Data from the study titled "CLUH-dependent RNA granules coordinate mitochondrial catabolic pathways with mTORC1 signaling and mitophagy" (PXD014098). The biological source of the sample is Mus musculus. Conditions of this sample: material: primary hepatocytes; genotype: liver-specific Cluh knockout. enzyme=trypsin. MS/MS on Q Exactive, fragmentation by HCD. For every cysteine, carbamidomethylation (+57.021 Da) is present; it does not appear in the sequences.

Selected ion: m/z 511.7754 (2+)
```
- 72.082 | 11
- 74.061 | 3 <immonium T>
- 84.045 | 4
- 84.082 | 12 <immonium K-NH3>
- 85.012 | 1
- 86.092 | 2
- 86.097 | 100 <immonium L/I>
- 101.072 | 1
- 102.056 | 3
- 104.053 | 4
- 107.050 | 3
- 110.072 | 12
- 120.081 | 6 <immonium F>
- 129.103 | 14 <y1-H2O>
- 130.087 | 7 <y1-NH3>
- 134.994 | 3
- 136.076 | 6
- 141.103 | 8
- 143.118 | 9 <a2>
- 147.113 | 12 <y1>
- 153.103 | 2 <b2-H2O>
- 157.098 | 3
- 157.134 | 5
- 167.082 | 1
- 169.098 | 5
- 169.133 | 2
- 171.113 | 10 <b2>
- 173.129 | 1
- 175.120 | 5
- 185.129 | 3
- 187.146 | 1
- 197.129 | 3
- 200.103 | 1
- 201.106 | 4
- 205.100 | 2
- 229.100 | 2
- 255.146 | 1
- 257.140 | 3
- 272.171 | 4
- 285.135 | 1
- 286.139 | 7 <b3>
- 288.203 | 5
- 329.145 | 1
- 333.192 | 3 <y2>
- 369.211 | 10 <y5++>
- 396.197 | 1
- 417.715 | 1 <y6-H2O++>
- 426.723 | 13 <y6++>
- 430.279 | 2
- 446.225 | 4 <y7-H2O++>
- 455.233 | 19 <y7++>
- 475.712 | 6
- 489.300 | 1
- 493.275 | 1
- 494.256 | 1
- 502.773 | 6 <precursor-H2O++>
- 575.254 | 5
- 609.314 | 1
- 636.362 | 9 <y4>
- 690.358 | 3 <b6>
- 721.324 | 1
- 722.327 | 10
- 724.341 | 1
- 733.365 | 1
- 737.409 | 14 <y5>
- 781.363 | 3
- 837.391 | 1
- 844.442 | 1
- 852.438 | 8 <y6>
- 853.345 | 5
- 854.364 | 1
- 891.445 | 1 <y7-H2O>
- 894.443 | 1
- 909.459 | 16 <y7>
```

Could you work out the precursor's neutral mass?
Multiplying (m/z − 1.00728) by 2 gives a neutral mass of 1021.536 Da.

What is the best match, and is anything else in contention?
LGDTFRWK [confident, 99%]

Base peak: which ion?
The peak at m/z 86.097 is immonium L/I: the immonium ion of leucine or isoleucine.

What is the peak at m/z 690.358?
The peak at m/z 690.358 belongs to b6, i.e. the first 6 residues (LGDTFR), charge 1+.